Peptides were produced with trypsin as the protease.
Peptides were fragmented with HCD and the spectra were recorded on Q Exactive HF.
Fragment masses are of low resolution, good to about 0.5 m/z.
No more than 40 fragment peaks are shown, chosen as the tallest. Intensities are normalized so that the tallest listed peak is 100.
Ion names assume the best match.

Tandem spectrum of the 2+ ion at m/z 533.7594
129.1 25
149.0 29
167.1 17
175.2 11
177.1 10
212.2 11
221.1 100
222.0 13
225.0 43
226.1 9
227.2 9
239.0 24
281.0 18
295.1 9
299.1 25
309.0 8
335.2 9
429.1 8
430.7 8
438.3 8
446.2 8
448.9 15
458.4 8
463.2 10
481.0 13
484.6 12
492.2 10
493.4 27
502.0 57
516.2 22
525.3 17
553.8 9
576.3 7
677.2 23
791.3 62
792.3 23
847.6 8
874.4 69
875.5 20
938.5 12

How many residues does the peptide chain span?
Residue count: 8.

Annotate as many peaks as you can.
175.2 is y1 +R; 335.2 is y2 +C(cam); 463.2 is y3 +Q; 677.2 is y5 +TI; 791.3 is y6 +N; 938.5 is y7 +M(ox); 446.2 is y3-NH3; 874.4 is b7-H2O; 792.3 is y6 13C; 875.5 is b7-H2O 13C

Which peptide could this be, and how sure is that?
  KM(ox)NTIQC(cam)R 99%

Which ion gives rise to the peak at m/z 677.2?
m/z 677.2 is due to y5, that is, the last 5 residues (TIQCR), charge 1+.

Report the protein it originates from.
HEAT repeat-containing protein 3 (HEATR3, Q7Z4Q2), residues 458 to 465.

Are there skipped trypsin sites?
missed=1; after K1.

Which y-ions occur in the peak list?
y1, y2, y3, y5, y6 and y7.